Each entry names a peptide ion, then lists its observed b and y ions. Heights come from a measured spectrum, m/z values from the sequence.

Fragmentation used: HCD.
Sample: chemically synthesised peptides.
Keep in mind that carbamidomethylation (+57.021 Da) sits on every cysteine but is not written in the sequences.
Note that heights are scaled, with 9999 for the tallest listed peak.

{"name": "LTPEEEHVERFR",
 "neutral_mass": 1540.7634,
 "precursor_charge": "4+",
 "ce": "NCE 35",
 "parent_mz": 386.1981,
 "mz": [175.119,215.139,304.169,322.187,353.703,422.233,443.218,486.754,551.275,615.797,664.323,706.399],
 "rel_int": [3108,1797,473,801,1036,3357,2046,2375,4912,9999,804,391],
 "label": ["y1","b2","y4++","y2","y5++","y6++","y10+++","y7++","y8++","y9++","y10++","y5"]}

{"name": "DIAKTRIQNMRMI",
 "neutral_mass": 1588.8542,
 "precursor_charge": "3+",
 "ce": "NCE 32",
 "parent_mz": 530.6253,
 "mz": [132.102,229.118,263.142,300.155,343.203,399.745,419.243,463.775,520.796,529.298,531.289,581.813,645.860,681.379,737.921,792.385,905.470],
 "rel_int": [181,1308,61,134,96,16,58,26,50,42,2317,2402,2881,9999,76,75,83],
 "label": ["y1","b2","y2","b3","b6++","b7++","y3","b8++","b9++","b5","y8++","y9++","y10++","y11++","y12++","y6","y7"]}

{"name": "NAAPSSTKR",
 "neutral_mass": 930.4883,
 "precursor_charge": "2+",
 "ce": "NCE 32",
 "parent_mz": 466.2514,
 "mz": [175.119,186.087,257.124,289.666,303.214,338.193,373.711,404.262,409.230,491.294,578.326,675.378,746.416,817.453],
 "rel_int": [781,3344,1832,88,53,2768,1172,60,168,364,994,9999,2027,193],
 "label": ["y1","b2","b3","y5++","y2","y6++","y7++","y3","y8++","y4","y5","y6","y7","y8"]}

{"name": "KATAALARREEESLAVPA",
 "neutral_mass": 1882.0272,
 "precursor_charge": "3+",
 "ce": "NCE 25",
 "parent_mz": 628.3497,
 "mz": [187.108,286.176,443.261,534.817,557.329,599.339,628.833,663.860,664.352,707.376,756.412,763.918,791.931,799.436,842.455,848.971,877.973],
 "rel_int": [5493,105,15,18,54,80,219,50,28,14,17,106,33,2199,82,9999,123],
 "label": ["y2","y3","b5","b10++","y6","b11++","y11++","b12++","y12++","b13++","y14++","b14++","y15++","b15++","y16++","b16++","y17++"]}

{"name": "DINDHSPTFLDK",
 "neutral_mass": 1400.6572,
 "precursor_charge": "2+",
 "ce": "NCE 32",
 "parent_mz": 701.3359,
 "mz": [147.113,229.118,262.140,343.161,375.224,440.693,458.188,472.745,514.228,522.292,530.259,570.770,587.280,595.247,623.340,643.822,682.279,720.393,779.332,807.425,880.380,944.484,1027.448,1059.510,1140.532,1173.553,1255.559],
 "rel_int": [6196,3237,9999,909,3684,123,717,1708,118,1777,566,272,2990,3164,652,1050,5805,6401,212,4958,1559,1902,2126,839,939,1361,731],
 "label": ["y1","b2","y2","b3","y3","b8++","b4","y8++","b9++","y4","y9++","b10++","y10++","b5","y5","y11++","b6","y6","b7","y7","b8","y8","b9","y9","b10","y10","b11"]}

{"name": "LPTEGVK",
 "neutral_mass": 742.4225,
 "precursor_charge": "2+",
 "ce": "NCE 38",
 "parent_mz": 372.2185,
 "mz": [147.113,211.144,246.181,303.203,315.676,432.245,533.293,630.346],
 "rel_int": [7587,635,966,6210,5410,3591,9999,5053],
 "label": ["y1","b2","y2","y3","y6++","y4","y5","y6"]}

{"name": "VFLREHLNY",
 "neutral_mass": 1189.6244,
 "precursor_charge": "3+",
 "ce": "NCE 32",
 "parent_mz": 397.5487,
 "mz": [182.081,247.144,296.124,391.719,448.261,472.751,505.283,516.329,645.372,782.431,831.411,944.495],
 "rel_int": [9999,2036,1980,4094,384,367,1008,1022,2553,8490,935,269],
 "label": ["y1","b2","y2","b6++","b7++","y7++","b8++","b4","b5","b6","y6","y7"]}

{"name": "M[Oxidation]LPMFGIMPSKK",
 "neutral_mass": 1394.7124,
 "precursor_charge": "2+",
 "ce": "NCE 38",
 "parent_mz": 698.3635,
 "mz": [147.113,261.127,275.208,358.180,362.240,454.257,459.293,489.220,590.333,703.417,760.439,907.507,1038.547,1135.600],
 "rel_int": [4133,1516,1380,1143,790,1339,9999,172,3193,497,2815,6791,1542,5082],
 "label": ["y1","b2","y2","b3","y3","y8++","y4","b4","y5","y6","y7","y8","y9","y10"]}